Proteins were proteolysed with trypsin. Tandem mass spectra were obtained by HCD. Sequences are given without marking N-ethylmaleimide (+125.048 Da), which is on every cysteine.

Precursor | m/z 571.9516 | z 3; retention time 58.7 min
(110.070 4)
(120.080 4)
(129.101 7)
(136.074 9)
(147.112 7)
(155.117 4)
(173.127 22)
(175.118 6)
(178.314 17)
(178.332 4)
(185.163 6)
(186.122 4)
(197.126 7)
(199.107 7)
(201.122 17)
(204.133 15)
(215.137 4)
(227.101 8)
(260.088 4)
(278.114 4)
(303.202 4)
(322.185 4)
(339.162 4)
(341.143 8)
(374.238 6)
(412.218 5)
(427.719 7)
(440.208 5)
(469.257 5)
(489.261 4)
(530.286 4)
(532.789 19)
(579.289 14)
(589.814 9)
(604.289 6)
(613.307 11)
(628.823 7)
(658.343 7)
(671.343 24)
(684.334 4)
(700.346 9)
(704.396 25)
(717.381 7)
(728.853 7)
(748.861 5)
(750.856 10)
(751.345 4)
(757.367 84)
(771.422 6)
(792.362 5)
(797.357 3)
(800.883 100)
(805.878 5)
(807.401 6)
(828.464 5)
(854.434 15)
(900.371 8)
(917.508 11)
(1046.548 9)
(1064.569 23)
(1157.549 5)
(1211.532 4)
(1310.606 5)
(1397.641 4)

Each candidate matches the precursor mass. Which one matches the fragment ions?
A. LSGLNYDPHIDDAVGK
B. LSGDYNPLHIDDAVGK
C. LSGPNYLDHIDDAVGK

B. b and y ions matched in the spectrum: 14 for A, 17 for B and 14 for C.

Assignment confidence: confident, 99%
Peak assignments: 110.070 [imm(H)], 129.101 [y1-18], 136.074 [imm(Y)], 147.112 [y1], 173.127 [a2], 186.122 [y2-18], 201.122 [b2], 204.133 [y2], 260.088 [int SGD], 278.114 [int YN], 303.202 [y3], 374.238 [y4], 427.719 [y8(2+)], 489.261 [y5], 532.789 [y10(2+)], 589.814 [y11(2+)], 604.289 [y6], 671.343 [y12(2+)], 700.346 [y7-17], 717.381 [y7], 728.853 [y13(2+)], 748.861 [y14-17(2+)], 757.367 [y14(2+)], 792.362 [y15-17(2+)], 800.883 [y15(2+)], 854.434 [y8], 1046.548 [y10-18], 1064.569 [y10]